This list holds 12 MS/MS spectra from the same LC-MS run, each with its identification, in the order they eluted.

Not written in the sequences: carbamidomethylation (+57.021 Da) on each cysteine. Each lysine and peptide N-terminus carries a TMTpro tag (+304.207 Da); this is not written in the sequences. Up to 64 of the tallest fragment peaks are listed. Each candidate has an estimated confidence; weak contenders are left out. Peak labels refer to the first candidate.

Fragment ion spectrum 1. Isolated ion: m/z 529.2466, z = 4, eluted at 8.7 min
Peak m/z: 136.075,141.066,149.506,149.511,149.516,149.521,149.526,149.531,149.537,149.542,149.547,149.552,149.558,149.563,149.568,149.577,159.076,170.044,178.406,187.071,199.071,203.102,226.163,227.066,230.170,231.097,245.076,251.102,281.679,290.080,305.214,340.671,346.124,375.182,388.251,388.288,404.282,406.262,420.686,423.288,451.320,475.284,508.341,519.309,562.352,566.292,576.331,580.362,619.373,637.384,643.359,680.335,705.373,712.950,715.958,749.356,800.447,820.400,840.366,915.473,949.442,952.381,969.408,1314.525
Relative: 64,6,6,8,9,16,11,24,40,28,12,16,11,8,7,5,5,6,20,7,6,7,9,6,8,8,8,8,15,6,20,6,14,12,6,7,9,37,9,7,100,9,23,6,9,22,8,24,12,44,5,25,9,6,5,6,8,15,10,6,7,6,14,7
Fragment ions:
451.320,y1 +K
226.163,y1++
580.362,y2 +E
637.384,y3 +G
800.447,y4 +Y
915.473,y5 +D
406.262,b1 +T
566.292,b2 +C
680.335,b3 +N
840.366,b4 +C
969.408,b5 +E
1314.525,b8 +TED
562.352,y2-H2O
281.679,y2-H2O++
619.373,y3-H2O
952.381,b5-NH3
159.076,int GE-CO
187.071,int GE
203.102,int ET-CO
227.066,int ED-H2O
231.097,int ET
245.076,int ED
290.080,int CE
346.124,int TED
136.075,Imm-Y
305.214,tag ion
Shortlist:
1) TCNCETEDYGEK | 0.99
Mods: only the fixed ones | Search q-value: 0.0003 | Protein's organism: Homo sapiens | Order not shown by the fragments: T6-E7

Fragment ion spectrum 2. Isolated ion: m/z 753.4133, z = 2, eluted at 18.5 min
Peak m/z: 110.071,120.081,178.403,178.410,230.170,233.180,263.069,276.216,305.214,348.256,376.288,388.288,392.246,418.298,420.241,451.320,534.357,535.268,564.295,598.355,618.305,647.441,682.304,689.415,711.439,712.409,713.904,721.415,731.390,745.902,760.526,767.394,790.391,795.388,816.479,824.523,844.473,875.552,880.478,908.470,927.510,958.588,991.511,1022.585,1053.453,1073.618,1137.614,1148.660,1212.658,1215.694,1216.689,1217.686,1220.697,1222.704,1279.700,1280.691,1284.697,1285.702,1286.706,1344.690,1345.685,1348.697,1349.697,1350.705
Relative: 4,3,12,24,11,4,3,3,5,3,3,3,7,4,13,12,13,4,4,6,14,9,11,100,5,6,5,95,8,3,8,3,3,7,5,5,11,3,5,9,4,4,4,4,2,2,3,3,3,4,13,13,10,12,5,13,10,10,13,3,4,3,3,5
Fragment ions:
451.320,y1 +K
598.355,y2 +M(ox)
711.439,y3 +I
824.523,y4 +I
420.241,b1 +D
682.304,b3 +M(ox)D
795.388,b4 +I
908.470,b5 +I
534.357,y2-CH4SO
647.441,y3-CH4SO
760.526,y4-CH4SO
875.552,y5-CH4SO
1022.585,y6-CH4SO
618.305,b3-CH4SO
731.390,b4-CH4SO
844.473,b5-CH4SO
991.511,b6-CH4SO
392.246,a1
767.394,a4
880.478,a5
721.415,prec-CH4SO++
305.214,tag ion
Shortlist:
1) DM(ox)DIIM(ox)K | 0.90
Mods: oxidation on M2 and oxidation on M6 | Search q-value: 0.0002 | Protein's organism: Homo sapiens | Order not shown by the fragments: M2-D3

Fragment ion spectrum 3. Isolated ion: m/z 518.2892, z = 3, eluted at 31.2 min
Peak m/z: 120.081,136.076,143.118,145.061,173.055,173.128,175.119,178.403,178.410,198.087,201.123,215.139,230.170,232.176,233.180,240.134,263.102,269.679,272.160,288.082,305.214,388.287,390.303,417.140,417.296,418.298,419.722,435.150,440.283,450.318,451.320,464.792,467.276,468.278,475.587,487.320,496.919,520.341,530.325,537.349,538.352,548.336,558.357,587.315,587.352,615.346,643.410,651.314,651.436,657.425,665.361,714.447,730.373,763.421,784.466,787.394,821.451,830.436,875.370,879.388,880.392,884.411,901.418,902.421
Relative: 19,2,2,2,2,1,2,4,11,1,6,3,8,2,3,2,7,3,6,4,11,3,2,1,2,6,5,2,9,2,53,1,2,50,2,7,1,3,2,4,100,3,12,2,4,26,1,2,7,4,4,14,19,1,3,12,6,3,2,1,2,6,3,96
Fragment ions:
451.320,y1 +K
538.352,y2 +S
269.679,y2++
651.436,y3 +L
468.278,b1 +Y
615.346,b2 +F
730.373,b3 +D
787.394,b4 +G
902.421,b5 +D
520.341,y2-H2O
884.411,b5-H2O
440.283,a1
587.352,a2
145.061,int DG-CO
173.055,int DG
173.128,int LS-CO
201.123,int LS
263.102,int FD
288.082,int DGD
435.150,int FDGD
120.081,Imm-F
136.076,Imm-Y
305.214,tag ion
Shortlist:
1) YFDGDLSK | 0.99
Mods: only the fixed ones | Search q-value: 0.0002 | Protein's organism: Homo sapiens | Order not shown by the fragments: none

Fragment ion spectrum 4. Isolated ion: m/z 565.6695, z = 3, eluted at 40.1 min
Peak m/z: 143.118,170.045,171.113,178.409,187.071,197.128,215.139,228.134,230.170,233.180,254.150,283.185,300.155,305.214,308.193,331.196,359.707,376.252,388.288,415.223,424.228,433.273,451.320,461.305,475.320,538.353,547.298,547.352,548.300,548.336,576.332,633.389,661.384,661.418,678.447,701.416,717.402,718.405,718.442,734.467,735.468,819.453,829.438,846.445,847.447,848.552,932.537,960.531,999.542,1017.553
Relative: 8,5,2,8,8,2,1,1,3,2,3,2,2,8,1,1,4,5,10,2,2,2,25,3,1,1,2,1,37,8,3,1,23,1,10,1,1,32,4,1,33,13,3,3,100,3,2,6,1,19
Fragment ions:
451.320,y1 +K
283.185,y2++ +N
678.447,y3 +L
735.468,y4 +G
848.552,y5 +I
376.252,b1 +A
433.273,b2 +G
548.300,b3 +D
661.384,b4 +L
718.405,b5 +G
847.447,b6 +E
960.531,b7 +I
1017.553,b8 +G
547.352,y2-H2O
548.336,y2-NH3
661.418,y3-NH3
718.442,y4-NH3
829.438,b6-H2O
999.542,b8-H2O
633.389,a4
819.453,a6
932.537,a7
143.118,int LG-CO
171.113,int LG
187.071,int GE
228.134,int LN
300.155,int LGE
305.214,tag ion
Shortlist:
1) AGDLGEIGLNK | 0.99
Mods: only the fixed ones | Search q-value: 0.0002 | Protein's organism: Homo sapiens | Order not shown by the fragments: none

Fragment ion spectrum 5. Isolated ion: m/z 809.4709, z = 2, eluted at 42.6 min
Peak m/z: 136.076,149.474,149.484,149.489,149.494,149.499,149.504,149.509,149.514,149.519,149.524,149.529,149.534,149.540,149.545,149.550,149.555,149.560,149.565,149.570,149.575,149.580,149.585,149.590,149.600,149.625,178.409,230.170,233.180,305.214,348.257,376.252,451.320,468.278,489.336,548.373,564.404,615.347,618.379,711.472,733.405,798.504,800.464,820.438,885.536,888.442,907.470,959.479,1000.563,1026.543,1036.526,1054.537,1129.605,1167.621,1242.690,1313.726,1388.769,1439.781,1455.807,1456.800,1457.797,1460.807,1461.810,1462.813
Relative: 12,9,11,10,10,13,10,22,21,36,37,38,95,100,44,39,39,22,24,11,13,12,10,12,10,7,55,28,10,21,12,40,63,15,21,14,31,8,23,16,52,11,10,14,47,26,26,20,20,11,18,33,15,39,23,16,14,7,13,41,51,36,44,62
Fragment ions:
451.320,y1 +K
564.404,y2 +L
711.472,y3 +F
798.504,y4 +S
885.536,y5 +S
1000.563,y6 +D
1129.605,y7 +E
1242.690,y8 +L
376.252,b1 +A
489.336,b2 +L
618.379,b3 +E
733.405,b4 +D
820.438,b5 +S
907.470,b6 +S
1054.537,b7 +F
1167.621,b8 +L
1036.526,b7-H2O
348.257,a1
1026.543,a7
800.464,prec-H2O++
305.214,tag ion
Shortlist:
1) ALEDSSFLK | 0.99
Mods: only the fixed ones | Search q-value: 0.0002 | Protein's organism: Homo sapiens | Order not shown by the fragments: none

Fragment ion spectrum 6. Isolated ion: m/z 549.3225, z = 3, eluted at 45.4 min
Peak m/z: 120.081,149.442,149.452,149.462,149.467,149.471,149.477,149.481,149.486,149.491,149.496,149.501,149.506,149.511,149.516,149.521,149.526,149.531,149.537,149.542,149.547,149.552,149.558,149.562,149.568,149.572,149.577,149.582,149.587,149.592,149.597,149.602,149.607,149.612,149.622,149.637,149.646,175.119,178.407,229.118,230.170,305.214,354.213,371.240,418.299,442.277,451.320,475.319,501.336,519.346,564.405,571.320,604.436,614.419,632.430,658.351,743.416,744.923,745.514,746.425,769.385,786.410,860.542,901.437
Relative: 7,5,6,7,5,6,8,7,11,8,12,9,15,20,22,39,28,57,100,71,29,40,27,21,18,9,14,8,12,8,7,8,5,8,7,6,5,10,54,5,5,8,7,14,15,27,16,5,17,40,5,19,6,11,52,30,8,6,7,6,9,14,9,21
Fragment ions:
175.119,y1 +R
371.240,y3 +PV
442.277,y4 +A
571.320,y5 +E
658.351,y6 +S
786.410,y7 +Q
901.437,y8 +D
418.299,b1 +L
519.346,b2 +T
632.430,b3 +I
745.514,b4 +L
860.542,b5 +D
354.213,y3-NH3
769.385,y7-NH3
501.336,b2-H2O
614.419,b3-H2O
604.436,a3
305.214,tag ion
Shortlist:
1) LTILDQSEAPVR | 0.99
Mods: only the fixed ones | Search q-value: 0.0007 | Protein's organism: Homo sapiens | Order not shown by the fragments: P10-V11

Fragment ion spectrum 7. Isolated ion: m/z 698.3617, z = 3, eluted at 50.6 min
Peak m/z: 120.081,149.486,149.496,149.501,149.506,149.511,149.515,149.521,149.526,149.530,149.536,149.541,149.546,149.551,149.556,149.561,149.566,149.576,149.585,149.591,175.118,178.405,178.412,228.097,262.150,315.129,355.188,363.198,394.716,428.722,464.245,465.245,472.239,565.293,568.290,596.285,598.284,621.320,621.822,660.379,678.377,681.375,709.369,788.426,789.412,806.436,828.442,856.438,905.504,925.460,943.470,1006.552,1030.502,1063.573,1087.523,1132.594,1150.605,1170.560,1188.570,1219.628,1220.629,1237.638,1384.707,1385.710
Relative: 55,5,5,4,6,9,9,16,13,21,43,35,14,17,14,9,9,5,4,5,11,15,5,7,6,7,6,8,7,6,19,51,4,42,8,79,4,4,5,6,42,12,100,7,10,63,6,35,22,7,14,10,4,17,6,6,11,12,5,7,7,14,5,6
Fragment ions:
175.118,y1 +R
262.150,y2 +S
363.198,y3 +T
464.245,y4 +T
565.293,y5 +T
678.377,y6 +L
806.436,y7 +Q
905.504,y8 +V
1006.552,y9 +T
1063.573,y10 +G
1150.605,y11 +S
1237.638,y12 +S
1384.707,y13 +F
465.245,b1 +C
596.285,b2 +M
709.369,b3 +L
856.438,b4 +F
943.470,b5 +S
1030.502,b6 +S
1087.523,b7 +G
1188.570,b8 +T
788.426,y7-H2O
789.412,y7-NH3
394.716,y7-H2O++
1132.594,y11-H2O
1219.628,y12-H2O
925.460,b5-H2O
1170.560,b8-H2O
568.290,a2
681.375,a3
828.442,a4
120.081,Imm-F
1220.629,y12-H2O M+1
1385.710,y13 M+1
Shortlist:
1) CMLFSSGTVQLTTTSR | 0.99
Mods: only the fixed ones | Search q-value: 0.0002 | Protein's organism: Homo sapiens | Order not shown by the fragments: none

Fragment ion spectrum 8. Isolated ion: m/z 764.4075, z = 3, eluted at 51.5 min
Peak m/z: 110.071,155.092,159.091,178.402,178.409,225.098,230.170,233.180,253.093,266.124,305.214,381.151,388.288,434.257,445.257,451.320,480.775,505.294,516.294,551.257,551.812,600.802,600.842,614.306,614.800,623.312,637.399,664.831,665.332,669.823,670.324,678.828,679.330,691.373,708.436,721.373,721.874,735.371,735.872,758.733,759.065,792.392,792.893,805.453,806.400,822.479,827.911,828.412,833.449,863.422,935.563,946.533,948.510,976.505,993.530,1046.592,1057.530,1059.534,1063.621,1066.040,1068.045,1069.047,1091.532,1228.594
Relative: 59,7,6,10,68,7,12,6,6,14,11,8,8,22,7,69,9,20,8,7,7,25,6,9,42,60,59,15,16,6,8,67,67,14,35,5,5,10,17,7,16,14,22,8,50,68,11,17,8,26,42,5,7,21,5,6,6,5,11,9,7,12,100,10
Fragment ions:
451.320,y1 +K
637.399,y2 +W
708.436,y3 +A
822.479,y4 +N
935.563,y5 +I
1063.621,y6 +Q
600.842,y7++ +H
434.257,b1 +E
505.294,b2 +A
691.373,b3 +W
806.400,b4 +D
863.422,b5 +G
976.505,b6 +L
1091.532,b7 +D
1228.594,b8 +H
614.800,b8++
678.828,b9++ +Q
735.371,b10++ +I
792.392,b11++ +N
827.911,b12++ +A
805.453,y4-NH3
1046.592,y6-NH3
669.823,b9-H2O++
948.510,a6
758.733,prec-NH3+++
225.098,int DH-CO
253.093,int DH
266.124,int HQ
381.151,int DHQ
110.071,Imm-H
159.091,Imm-W
305.214,tag ion
670.324,b9-H2O++ M+1
679.330,b9++ M+1
735.872,b10++ M+1
759.065,prec-NH3+++ M+1
792.893,b11++ M+1
828.412,b12++ M+1
Shortlist:
1) EAWDGLDHQINAWK | 0.99
Mods: only the fixed ones | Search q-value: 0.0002 | Protein's organism: Homo sapiens | Order not shown by the fragments: none

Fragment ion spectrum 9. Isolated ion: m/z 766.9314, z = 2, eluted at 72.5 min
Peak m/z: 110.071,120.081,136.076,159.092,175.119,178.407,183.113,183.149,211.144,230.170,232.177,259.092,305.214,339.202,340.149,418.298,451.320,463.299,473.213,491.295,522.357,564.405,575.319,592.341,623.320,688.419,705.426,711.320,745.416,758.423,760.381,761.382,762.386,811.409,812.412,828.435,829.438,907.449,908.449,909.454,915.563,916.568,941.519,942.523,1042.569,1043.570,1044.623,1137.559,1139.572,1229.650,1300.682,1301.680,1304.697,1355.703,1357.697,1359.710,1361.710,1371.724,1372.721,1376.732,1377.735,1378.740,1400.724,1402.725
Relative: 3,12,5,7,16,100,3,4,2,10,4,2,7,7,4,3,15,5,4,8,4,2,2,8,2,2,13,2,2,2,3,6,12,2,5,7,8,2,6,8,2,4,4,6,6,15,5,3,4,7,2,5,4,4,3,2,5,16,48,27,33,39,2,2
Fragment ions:
175.119,y1 +R
828.435,y6
941.519,y7 +L
1042.569,y8 +T
491.295,b1 +W
592.341,b2 +T
705.426,b3 +L
915.563,b5 +PL
473.213,y3-NH3
811.409,y6-NH3
463.299,a1
758.423,prec-NH3++
159.092,Imm-W
305.214,tag ion
Shortlist:
1) WTLPLQWER | 0.90
Mods: only the fixed ones | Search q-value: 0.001 | Protein's organism: Homo sapiens | Order not shown by the fragments: P4-L5, Q6-E8

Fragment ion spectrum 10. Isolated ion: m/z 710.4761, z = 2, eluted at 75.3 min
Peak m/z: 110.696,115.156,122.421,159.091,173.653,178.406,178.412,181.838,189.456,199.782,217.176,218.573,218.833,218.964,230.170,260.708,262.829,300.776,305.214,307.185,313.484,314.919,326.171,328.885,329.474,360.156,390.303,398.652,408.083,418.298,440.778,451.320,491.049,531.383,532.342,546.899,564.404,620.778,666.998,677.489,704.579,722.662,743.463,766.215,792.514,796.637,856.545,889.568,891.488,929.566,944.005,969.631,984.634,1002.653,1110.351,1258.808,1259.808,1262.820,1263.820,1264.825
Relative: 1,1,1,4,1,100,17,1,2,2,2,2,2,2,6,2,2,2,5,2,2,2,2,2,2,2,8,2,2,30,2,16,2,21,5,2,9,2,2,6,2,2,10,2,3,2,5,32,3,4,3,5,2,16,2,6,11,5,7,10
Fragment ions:
451.320,y1 +K
564.404,y2 +L
677.489,y3 +I
792.514,y4 +D
889.568,y5 +P
1002.653,y6 +L
418.298,b1 +I
531.383,b2 +L
743.463,b4 +PD
856.545,b5 +I
969.631,b6 +L
984.634,y6-H2O
390.303,a1
326.171,int LPD
305.214,tag ion
Shortlist:
1) ILPDILK | 0.99
Mods: only the fixed ones | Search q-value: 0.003 | Protein's organism: Homo sapiens | Order not shown by the fragments: none

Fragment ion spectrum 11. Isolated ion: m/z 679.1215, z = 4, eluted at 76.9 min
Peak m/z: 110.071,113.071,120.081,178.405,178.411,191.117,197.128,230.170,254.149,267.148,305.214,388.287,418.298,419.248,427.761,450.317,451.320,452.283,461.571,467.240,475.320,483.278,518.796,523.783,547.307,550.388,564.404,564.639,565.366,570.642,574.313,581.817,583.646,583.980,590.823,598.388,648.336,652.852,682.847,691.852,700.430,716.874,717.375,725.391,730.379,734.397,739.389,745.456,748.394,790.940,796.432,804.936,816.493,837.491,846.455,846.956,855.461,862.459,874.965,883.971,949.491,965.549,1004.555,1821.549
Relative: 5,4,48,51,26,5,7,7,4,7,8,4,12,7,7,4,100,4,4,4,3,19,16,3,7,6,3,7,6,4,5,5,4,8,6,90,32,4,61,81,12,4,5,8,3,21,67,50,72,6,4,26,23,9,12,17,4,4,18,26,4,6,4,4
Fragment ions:
451.320,y1 +K
598.388,y2 +F
745.456,y3 +F
816.493,y4 +A
1004.555,y6 +GM
874.965,y14++
418.298,b1 +I
475.320,b2 +G
700.430,b4 +PQ
837.491,b5 +H
419.248,b5++
965.549,b6 +Q
483.278,b6++
518.796,b7++ +A
547.307,b8++ +G
590.823,b9++ +S
648.336,b10++ +D
691.852,b11++ +S
748.394,b12++ +L
804.936,b13++ +L
855.461,b14++ +T
883.971,b15++ +G
949.491,b16++ +M
581.817,b9-H2O++
682.847,b11-H2O++
739.389,b12-H2O++
846.455,b14-H2O++
110.071,Imm-H
120.081,Imm-F
305.214,tag ion
846.956,b14-H2O++ M+1
Shortlist:
1) IGPQHQAGSDSLLTGMAFFK | 0.99
Mods: only the fixed ones | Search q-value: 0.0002 | Protein's organism: Homo sapiens | Order not shown by the fragments: P3-Q4

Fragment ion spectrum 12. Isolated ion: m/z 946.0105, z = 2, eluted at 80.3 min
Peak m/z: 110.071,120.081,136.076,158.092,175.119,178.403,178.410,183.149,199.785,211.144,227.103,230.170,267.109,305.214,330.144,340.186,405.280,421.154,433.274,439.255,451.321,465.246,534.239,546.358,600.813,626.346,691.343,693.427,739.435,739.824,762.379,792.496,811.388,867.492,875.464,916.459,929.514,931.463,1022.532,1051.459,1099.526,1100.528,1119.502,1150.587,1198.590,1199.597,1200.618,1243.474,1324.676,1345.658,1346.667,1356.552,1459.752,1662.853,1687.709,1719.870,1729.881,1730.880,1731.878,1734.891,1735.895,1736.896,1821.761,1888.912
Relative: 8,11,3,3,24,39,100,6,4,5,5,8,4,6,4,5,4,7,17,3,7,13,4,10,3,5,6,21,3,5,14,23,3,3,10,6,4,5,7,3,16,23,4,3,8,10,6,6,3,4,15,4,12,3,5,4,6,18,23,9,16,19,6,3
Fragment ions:
175.119,y1 +R
1099.526,y8
1198.590,y9 +V
1345.658,y10 +F
433.274,b1 +Q
546.358,b2 +L
693.427,b3 +F
792.496,b4 +V
158.092,y1-NH3
405.280,a1
421.154,int PYC
534.239,int PYCI
120.081,Imm-F
136.076,Imm-Y
305.214,tag ion
1199.597,y9 M+1
Shortlist:
1) QLFVPYCILYDR | 0.90
Mods: only the fixed ones | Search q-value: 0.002 | Protein's organism: Homo sapiens | Order not shown by the fragments: P5-D11

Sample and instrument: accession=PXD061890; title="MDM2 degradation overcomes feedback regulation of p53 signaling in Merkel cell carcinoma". The analysed material came from Homo sapiens. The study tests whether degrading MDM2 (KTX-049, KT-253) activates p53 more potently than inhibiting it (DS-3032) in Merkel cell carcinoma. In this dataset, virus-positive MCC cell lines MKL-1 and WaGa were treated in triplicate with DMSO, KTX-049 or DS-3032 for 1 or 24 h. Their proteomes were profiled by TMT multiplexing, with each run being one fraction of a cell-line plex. Digestion of the proteins employed trypsin. Run on Orbitrap Fusion Lumos, fragmented with HCD.